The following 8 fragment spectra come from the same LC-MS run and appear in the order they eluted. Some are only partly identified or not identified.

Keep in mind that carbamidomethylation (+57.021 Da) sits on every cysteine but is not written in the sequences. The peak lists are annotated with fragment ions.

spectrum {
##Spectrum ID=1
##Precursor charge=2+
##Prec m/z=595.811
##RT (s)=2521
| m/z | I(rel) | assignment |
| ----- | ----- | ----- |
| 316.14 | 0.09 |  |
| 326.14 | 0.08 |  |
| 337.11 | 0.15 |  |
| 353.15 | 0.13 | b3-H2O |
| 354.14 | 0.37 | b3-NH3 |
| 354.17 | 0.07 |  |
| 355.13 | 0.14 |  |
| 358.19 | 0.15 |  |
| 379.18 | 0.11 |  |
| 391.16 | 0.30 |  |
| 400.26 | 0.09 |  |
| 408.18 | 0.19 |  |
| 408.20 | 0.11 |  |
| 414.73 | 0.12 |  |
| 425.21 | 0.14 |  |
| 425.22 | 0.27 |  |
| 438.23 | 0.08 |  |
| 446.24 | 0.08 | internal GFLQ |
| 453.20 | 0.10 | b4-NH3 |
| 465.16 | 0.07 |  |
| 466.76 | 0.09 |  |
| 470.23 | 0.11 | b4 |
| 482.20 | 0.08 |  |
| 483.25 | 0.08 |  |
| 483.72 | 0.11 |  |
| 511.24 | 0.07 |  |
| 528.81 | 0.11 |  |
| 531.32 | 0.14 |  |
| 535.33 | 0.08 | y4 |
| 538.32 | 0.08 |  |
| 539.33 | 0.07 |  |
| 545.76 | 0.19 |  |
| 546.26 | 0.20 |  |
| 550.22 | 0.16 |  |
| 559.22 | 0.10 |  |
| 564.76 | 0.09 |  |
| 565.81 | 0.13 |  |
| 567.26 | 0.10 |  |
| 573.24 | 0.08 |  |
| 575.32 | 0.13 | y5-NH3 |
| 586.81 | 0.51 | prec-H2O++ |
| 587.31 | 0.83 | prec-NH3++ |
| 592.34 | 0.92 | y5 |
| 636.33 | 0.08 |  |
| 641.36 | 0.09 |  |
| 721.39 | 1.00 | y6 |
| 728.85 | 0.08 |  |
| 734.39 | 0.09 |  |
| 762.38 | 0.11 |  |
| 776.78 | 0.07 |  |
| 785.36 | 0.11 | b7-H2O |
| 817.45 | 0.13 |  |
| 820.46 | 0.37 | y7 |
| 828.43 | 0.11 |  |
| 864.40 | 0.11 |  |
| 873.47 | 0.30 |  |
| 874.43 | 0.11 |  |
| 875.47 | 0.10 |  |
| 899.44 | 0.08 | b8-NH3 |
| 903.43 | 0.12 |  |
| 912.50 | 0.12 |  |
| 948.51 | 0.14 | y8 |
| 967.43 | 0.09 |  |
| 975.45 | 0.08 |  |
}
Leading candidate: QNQVEGFLQK, probability 99%
Formula: C52H83N15O17
Theoretical neutral mass: 1189.6091 Da
Backbone bonds with an ion: 5 of 9
Precursor neutral mass: 1189.607 Da
Order not shown by the fragments: Q1-N2, F7-K10

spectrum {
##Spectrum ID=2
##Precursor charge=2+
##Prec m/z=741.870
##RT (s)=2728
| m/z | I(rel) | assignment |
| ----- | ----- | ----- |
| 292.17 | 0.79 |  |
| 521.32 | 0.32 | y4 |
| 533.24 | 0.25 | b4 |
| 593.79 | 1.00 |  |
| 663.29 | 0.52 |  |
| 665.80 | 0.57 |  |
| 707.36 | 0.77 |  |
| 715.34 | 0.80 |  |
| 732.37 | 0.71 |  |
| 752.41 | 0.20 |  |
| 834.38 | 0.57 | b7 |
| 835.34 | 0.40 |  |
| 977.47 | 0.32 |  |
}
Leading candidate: NRDFEATQFNLK, probability 90%
Formula: C65H99N19O21
Theoretical neutral mass: 1481.7263 Da
Backbone bonds with an ion: 3 of 11
Precursor neutral mass: 1481.725 Da
Order not shown by the fragments: N1-F4, E5-T7, F9-K12

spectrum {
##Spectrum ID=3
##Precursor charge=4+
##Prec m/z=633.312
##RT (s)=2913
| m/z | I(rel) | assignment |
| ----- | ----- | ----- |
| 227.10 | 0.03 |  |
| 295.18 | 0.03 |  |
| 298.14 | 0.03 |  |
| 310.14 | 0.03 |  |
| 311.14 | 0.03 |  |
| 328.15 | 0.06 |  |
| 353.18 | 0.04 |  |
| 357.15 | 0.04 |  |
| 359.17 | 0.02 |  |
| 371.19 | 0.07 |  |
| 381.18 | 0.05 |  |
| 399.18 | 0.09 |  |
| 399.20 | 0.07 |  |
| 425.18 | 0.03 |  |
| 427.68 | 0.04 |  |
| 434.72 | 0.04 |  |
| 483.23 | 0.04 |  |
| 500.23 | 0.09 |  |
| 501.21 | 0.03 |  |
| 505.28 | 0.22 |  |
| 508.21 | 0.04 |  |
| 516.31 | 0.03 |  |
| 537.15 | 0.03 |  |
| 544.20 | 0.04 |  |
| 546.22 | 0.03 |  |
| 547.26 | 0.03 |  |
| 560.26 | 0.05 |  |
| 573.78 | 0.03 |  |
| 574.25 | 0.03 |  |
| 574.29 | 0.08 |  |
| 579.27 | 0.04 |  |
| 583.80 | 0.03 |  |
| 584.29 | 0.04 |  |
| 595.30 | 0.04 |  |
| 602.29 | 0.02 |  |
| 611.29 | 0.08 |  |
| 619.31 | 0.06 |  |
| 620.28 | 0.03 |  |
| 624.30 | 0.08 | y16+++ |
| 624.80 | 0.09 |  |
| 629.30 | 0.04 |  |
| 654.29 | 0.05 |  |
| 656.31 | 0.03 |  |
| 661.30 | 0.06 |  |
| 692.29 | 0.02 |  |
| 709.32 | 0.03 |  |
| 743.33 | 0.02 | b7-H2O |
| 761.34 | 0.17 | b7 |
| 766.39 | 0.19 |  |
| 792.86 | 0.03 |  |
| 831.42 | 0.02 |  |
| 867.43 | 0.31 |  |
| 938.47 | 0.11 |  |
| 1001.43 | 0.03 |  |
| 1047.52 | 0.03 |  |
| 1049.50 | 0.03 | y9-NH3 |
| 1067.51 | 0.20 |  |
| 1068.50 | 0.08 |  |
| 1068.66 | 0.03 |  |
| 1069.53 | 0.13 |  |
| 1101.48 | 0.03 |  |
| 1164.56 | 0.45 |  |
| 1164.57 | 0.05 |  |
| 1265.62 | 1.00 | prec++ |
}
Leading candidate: FVSPDNTQFISDIPTEKGSYER, probability 60%
Precursor neutral mass: 2529.219 Da

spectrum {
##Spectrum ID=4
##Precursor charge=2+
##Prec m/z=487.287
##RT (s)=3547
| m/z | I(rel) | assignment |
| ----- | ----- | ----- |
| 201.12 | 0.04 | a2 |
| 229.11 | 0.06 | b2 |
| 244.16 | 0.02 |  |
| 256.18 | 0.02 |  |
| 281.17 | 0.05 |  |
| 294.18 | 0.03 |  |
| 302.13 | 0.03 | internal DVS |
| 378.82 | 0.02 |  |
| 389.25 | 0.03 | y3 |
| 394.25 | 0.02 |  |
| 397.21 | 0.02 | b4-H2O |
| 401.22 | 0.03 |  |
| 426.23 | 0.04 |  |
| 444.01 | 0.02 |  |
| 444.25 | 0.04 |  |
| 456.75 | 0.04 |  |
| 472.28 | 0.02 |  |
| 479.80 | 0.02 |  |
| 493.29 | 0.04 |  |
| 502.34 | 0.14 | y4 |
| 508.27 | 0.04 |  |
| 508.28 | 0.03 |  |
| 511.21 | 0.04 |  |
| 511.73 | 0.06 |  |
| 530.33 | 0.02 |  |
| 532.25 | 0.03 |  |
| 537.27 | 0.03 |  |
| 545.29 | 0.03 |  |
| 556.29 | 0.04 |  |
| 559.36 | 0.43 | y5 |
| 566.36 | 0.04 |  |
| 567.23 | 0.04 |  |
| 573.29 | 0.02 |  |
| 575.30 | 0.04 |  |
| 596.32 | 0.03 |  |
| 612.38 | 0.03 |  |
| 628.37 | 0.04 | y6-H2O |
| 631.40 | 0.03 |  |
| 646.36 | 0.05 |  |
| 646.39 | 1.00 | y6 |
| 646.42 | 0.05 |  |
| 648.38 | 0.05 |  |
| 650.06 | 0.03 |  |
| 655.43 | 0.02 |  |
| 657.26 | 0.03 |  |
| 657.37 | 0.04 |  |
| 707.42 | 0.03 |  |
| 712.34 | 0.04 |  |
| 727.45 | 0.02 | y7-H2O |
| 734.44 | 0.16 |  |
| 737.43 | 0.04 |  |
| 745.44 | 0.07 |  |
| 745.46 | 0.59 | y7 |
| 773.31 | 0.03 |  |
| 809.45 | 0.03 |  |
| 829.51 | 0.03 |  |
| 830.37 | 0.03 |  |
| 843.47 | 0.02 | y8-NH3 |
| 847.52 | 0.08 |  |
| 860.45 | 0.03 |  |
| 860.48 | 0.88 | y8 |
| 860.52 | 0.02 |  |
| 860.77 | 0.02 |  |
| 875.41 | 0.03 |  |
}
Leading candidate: IDVSGLTLR, probability 99%
Formula: C42H76N12O14
Theoretical neutral mass: 972.5604 Da
Backbone bonds with an ion: 6 of 8
Precursor neutral mass: 972.559 Da
Order not shown by the fragments: T7-R9

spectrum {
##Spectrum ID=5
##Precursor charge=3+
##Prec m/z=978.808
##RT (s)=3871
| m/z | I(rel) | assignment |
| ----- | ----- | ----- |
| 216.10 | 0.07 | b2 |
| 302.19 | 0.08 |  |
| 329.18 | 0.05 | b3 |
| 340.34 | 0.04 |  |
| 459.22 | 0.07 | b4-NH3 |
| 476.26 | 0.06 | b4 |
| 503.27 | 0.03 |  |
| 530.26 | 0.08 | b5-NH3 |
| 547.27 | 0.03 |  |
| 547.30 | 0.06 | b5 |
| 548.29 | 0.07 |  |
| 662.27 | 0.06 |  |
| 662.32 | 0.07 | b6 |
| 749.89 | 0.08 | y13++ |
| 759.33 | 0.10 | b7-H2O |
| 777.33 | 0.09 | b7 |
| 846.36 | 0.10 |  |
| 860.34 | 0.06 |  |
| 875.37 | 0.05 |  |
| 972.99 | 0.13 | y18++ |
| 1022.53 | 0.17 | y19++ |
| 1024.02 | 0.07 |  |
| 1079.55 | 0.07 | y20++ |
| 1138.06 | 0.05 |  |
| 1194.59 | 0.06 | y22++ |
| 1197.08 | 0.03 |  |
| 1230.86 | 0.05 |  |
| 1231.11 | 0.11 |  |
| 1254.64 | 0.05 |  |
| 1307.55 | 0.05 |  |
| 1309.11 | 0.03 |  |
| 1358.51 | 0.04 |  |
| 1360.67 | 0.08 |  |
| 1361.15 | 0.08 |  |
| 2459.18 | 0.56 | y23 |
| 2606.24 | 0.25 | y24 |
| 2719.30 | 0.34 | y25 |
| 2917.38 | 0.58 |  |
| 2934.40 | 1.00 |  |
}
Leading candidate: TNIFADDNVSSSNAALGTYASNNRLYR, probability 90%
Formula: C124H192N38O45
Theoretical neutral mass: 2933.3904 Da
Backbone bonds with an ion: 9 of 26
Precursor neutral mass: 2933.402 Da
Order not shown by the fragments: T1-N2, S10-A14, A15-R27

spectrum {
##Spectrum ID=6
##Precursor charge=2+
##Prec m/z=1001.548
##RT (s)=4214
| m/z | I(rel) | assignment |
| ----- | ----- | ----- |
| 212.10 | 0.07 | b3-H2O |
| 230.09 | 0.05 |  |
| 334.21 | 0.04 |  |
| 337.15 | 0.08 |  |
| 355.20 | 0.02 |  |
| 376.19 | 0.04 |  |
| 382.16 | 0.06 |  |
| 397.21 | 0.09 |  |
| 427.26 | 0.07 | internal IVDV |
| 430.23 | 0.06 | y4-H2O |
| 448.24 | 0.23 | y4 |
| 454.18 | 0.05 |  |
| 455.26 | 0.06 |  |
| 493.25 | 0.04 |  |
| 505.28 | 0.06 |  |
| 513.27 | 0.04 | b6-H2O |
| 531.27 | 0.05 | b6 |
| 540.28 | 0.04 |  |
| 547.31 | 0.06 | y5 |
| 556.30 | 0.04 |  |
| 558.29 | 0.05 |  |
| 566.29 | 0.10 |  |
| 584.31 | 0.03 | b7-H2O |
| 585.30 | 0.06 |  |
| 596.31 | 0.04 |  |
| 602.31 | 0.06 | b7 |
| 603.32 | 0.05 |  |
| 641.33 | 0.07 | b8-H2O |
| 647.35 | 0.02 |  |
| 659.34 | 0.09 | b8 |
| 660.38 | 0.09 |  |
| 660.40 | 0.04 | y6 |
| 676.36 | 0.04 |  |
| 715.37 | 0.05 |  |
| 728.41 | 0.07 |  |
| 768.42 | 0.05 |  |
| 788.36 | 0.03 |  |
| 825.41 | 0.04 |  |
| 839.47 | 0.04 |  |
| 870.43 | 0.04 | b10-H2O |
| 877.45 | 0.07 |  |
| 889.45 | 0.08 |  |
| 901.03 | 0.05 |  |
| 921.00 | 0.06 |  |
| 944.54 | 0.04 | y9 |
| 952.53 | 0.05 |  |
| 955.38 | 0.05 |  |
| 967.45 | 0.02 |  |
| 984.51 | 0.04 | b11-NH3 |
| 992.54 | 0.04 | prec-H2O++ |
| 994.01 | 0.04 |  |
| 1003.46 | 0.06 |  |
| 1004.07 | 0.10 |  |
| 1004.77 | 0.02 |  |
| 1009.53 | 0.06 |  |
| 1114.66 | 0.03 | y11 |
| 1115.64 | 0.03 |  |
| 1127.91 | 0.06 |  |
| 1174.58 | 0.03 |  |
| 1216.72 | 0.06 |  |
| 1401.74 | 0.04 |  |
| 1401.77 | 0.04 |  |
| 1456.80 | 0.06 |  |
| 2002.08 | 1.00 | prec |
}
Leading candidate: TAGTSLAGQTIGNGIIVDVSK, probability 90%
Formula: C85H148N24O31
Theoretical neutral mass: 2001.0742 Da
Backbone bonds with an ion: 8 of 20
Precursor neutral mass: 2001.081 Da
Order not shown by the fragments: T1-L6, Q9-T10, I11-G12, N13-I15, D18-K21

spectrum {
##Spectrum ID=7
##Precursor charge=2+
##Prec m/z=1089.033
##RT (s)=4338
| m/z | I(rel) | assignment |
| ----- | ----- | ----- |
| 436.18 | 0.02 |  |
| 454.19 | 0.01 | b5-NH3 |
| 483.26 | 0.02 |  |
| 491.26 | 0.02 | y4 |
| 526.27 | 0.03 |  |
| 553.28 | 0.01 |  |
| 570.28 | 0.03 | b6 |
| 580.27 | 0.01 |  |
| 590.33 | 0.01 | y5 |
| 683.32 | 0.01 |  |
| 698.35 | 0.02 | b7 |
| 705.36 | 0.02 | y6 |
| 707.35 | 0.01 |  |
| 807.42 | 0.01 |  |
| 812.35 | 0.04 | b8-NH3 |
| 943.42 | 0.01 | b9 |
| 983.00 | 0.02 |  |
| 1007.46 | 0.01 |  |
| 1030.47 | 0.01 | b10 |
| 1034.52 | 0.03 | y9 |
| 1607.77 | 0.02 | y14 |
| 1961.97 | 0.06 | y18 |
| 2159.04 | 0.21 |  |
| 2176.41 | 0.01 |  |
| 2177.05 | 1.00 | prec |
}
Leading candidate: QSPTGVQMNSIDLTDVNVMK, probability 90%
Formula: C90H153N25O33S2
Theoretical neutral mass: 2176.0504 Da
Backbone bonds with an ion: 9 of 19
Precursor neutral mass: 2176.051 Da
Order not shown by the fragments: Q1-S2, P3-V6, M8-N9, D12-T14, N17-K20

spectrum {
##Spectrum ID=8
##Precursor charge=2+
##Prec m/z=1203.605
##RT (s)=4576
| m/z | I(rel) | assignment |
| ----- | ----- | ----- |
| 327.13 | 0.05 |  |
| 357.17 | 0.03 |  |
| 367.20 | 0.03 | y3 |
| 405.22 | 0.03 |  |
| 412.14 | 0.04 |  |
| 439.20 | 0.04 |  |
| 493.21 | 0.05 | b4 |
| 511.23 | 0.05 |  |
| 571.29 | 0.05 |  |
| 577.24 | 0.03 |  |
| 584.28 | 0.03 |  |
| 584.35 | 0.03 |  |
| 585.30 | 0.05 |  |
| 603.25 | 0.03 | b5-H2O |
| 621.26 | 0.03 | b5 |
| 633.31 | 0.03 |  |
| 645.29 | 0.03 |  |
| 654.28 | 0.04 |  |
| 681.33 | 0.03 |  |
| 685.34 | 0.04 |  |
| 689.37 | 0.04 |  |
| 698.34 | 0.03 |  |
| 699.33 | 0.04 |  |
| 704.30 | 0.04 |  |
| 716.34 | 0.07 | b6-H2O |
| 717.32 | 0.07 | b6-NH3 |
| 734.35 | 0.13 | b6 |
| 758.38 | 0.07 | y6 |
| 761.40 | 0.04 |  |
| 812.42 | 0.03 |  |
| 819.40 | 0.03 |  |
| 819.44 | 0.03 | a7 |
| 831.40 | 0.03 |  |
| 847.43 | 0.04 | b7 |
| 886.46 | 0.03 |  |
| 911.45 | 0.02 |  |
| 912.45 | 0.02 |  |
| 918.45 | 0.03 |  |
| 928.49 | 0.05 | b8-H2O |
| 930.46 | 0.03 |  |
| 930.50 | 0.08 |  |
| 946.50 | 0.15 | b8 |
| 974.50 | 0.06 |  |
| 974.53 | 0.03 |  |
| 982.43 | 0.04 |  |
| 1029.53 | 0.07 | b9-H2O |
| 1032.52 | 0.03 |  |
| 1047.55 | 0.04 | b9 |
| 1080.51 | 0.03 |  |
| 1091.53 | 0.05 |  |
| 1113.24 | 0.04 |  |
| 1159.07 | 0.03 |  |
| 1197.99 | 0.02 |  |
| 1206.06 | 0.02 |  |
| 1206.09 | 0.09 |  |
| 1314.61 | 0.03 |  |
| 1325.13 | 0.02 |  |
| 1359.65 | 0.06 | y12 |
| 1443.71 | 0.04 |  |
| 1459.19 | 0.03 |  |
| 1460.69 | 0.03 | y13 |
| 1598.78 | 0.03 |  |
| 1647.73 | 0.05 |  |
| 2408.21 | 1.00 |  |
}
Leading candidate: TYNNQIIVTPNFGSVDYLYGK, probability 90%
Formula: C111H164N26O34
Theoretical neutral mass: 2405.1903 Da
Backbone bonds with an ion: 8 of 20
Precursor neutral mass: 2405.195 Da
Order not shown by the fragments: T1-N4, P10-V15, D16-L18, Y19-K21

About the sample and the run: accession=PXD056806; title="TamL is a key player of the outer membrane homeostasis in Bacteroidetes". The sample was obtained from Flavobacterium johnsoniae. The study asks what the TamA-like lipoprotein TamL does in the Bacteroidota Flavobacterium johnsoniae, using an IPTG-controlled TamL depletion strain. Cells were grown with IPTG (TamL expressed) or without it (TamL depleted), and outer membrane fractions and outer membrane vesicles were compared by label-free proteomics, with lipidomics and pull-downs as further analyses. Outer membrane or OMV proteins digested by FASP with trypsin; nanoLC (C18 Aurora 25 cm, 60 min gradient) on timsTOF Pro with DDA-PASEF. Conditions of this sample: medium: CYE medium. Cleaved with trypsin. Note that the instrument was timsTOF Pro.